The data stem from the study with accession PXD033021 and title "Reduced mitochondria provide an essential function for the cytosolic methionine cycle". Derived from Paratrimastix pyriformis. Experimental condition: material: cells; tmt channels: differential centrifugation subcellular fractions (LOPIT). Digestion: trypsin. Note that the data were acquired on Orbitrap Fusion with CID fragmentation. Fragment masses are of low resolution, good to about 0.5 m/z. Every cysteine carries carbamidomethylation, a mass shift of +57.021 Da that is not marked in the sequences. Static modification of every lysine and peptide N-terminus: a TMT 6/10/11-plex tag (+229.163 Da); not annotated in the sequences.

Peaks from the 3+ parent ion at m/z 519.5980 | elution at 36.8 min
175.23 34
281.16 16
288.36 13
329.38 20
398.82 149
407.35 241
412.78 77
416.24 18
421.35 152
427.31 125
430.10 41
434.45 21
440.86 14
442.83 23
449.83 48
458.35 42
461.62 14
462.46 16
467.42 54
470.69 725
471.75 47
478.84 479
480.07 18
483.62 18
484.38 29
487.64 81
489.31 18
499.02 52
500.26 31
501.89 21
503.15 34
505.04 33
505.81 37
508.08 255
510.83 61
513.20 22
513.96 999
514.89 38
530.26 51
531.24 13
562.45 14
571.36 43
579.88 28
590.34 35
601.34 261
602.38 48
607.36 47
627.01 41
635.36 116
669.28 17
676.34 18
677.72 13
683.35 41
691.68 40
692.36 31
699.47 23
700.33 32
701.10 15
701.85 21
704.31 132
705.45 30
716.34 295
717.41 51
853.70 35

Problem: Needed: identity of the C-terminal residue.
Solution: Arginine (R).

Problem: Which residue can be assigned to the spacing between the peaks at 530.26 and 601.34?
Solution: The spacing of 71.08 matches alanine (A), whose residue mass is 71.04.

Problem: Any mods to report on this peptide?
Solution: None to report.

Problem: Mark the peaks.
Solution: y1 175.23; y4 530.26; y5 601.34; y6 716.34; y7²⁺ 427.31; y8²⁺ 484.38; b1 329.38; b3 590.34; b4 704.31; b5²⁺ 421.35; b6²⁺ 478.84; b8²⁺ 571.36; b9²⁺ 635.36; y4+i 531.24; y5+i 602.38; b4+i 705.45; y6+i 717.41

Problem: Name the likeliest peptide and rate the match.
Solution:
  VTCNHDANQIR	0.99

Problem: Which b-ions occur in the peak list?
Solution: b1, b3, b4, b5, b6, b8 and b9.

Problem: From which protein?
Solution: Alpha-glucosidase 2 (PAPYR_2703, A0ABQ8UNW1), residues 81 to 91.